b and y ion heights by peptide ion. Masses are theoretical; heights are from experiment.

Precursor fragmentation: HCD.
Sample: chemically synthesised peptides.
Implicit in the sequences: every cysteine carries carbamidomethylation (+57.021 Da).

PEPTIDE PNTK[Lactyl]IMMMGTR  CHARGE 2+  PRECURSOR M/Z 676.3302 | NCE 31
pic 175.119 / 1.00 [y1+]
pic 212.103 / 0.48 [b2+]
pic 298.138 / 0.04 [y5++]
pic 313.151 / 0.28 [b3+]
pic 333.188 / 0.29 [y3+]
pic 379.199 / 0.02 [b6++]
pic 420.200 / 0.07 [y7++]
pic 464.229 / 0.10 [y4+]
pic 513.267 / 0.10 [b4+]
pic 538.750 / 0.01 [b9++]
pic 570.782 / 0.03 [y9++]
pic 595.269 / 0.30 [y5+]
pic 626.351 / 0.08 [b5+]
pic 627.804 / 0.04 [y10++]
pic 726.310 / 0.43 [y6+]
pic 757.391 / 0.01 [b6+]
pic 839.394 / 0.47 [y7+]
pic 1019.472 / 0.02 [b8+]
pic 1039.510 / 0.18 [y8+]
pic 1140.557 / 0.39 [y9+]
pic 1177.541 / 0.04 [b10+]
pic 1254.600 / 0.16 [y10+]

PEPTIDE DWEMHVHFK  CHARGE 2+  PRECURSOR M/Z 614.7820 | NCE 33
pic 147.113 / 0.81 [y1+]
pic 294.181 / 0.56 [y2+]
pic 302.114 / 1.00 [b2+]
pic 334.187 / 0.08 [y5++]
pic 399.708 / 0.09 [y6++]
pic 431.156 / 0.41 [b3+]
pic 431.240 / 0.91 [y3+]
pic 464.229 / 0.07 [y7++]
pic 468.195 / 0.09 [b7++]
pic 530.309 / 0.38 [y4+]
pic 557.269 / 0.17 [y8++]
pic 667.367 / 0.43 [y5+]
pic 699.255 / 0.37 [b5+]
pic 798.324 / 0.30 [b6+]
pic 798.408 / 0.51 [y6+]
pic 927.451 / 0.68 [y7+]
pic 935.383 / 0.19 [b7+]

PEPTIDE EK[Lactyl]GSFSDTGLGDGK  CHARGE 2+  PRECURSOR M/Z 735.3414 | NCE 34
pic 147.113 / 0.11 [y1+]
pic 204.134 / 0.36 [y2+]
pic 319.161 / 0.15 [y3+]
pic 330.166 / 0.27 [b2+]
pic 376.183 / 0.60 [y4+]
pic 387.187 / 0.11 [b3+]
pic 474.219 / 0.06 [b4+]
pic 489.267 / 0.19 [y5+]
pic 546.288 / 0.40 [y6+]
pic 621.288 / 0.03 [b5+]
pic 647.336 / 0.54 [y7+]
pic 670.820 / 0.02 [y13++]
pic 708.320 / 0.02 [b6+]
pic 762.363 / 0.30 [y8+]
pic 849.395 / 0.72 [y9+]
pic 996.463 / 0.44 [y10+]
pic 1083.495 / 0.25 [y11+]
pic 1140.517 / 1.00 [y12+]

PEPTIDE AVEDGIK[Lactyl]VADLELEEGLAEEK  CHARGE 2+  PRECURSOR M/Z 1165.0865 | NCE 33
pic 147.113 / 0.12 [y1+]
pic 171.113 / 0.32 [b2+]
pic 276.155 / 0.13 [y2+]
pic 300.155 / 0.12 [b3+]
pic 405.198 / 0.08 [y3+]
pic 415.182 / 0.16 [b4+]
pic 472.204 / 0.35 [b5+]
pic 476.235 / 0.47 [y4+]
pic 585.288 / 0.19 [b6+]
pic 589.319 / 0.16 [y5+]
pic 646.341 / 0.67 [y6+]
pic 775.383 / 0.39 [y7+]
pic 785.404 / 0.21 [b7+]
pic 904.426 / 0.40 [y8+]
pic 1017.510 / 0.53 [y9+]
pic 1146.552 / 0.32 [y10+]
pic 1259.637 / 0.42 [y11+]
pic 1374.663 / 0.50 [y12+]
pic 1445.701 / 1.00 [y13+]
pic 1544.769 / 0.77 [y14+]
pic 1744.885 / 0.53 [y15+]

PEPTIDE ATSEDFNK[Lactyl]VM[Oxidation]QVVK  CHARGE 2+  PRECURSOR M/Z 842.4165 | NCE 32
pic 147.113 / 1.00 [y1+]
pic 173.092 / 0.36 [b2+]
pic 246.181 / 0.52 [y2+]
pic 260.124 / 0.06 [b3+]
pic 345.250 / 0.11 [y3+]
pic 389.167 / 0.06 [b4+]
pic 473.308 / 0.18 [y4+]
pic 483.214 / 0.04 [b8++]
pic 504.194 / 0.06 [b5+]
pic 517.289 / 0.07 [y8++]
pic 532.748 / 0.01 [b9++]
pic 606.266 / 0.11 [b10++]
pic 620.344 / 0.38 [y5+]
pic 648.337 / 0.01 [y10++]
pic 651.262 / 0.12 [b6+]
pic 719.412 / 0.65 [y6+]
pic 919.528 / 0.30 [y7+]
pic 965.421 / 0.06 [b8+]
pic 1033.571 / 0.30 [y8+]
pic 1064.490 / 0.01 [b9+]
pic 1180.639 / 0.12 [y9+]
pic 1211.525 / 0.03 [b10+]
pic 1295.666 / 0.15 [y10+]
pic 1339.583 / 0.02 [b11+]
pic 1537.720 / 0.01 [b13+]